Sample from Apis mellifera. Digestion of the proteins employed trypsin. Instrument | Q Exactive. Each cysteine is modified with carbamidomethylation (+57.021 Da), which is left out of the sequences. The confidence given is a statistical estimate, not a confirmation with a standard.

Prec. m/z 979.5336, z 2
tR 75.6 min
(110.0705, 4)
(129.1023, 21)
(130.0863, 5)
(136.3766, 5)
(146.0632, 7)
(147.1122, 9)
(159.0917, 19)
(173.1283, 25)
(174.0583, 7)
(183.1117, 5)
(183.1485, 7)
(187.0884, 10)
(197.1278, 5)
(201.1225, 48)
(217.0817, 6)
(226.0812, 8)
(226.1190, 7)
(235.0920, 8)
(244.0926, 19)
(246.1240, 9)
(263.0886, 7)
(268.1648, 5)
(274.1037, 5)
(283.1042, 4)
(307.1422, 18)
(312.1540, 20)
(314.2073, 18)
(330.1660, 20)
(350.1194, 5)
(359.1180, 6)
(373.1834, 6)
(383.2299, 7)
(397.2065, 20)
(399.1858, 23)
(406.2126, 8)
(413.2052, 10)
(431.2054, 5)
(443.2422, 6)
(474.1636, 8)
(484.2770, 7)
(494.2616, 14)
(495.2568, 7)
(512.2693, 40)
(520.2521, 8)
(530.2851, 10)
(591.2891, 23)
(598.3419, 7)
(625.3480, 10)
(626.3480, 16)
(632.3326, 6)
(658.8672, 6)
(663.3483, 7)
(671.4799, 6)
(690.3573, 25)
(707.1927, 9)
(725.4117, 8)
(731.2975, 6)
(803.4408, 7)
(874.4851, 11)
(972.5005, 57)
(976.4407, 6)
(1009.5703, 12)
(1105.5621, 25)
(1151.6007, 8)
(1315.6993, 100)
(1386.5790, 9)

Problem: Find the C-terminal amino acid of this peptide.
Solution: Lysine [K].

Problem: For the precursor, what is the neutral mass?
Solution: 1957.053 Da, calculated as (m/z − 1.00728) × 2.

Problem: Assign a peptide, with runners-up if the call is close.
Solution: TVISELPLGSSALVANVCK (confidence 99%)

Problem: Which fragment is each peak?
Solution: 147.1122 y1, 307.1422 y2, 406.2126 y3, 520.2521 y4, 591.2891 y5, 690.3573 y6, 803.4408 y7, 874.4851 y8, 1105.5621 y11, 1315.6993 y13, 201.1225 b2, 314.2073 b3, 530.2851 b5, 129.1023 y1-H2O, 130.0863 y1-NH3, 183.1117 b2-H2O, 383.2299 b4-H2O, 512.2693 b5-H2O, 625.3480 b6-H2O, 173.1283 a2, 217.0817 internal SE, 268.1648 internal PLG, 312.1540 internal ISE-H2O, 330.1660 internal ISE

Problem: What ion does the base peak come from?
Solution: What appears at m/z 1315.6993 is y13, namely the last 13 residues (PLGSSALVANVCK), charge 1+.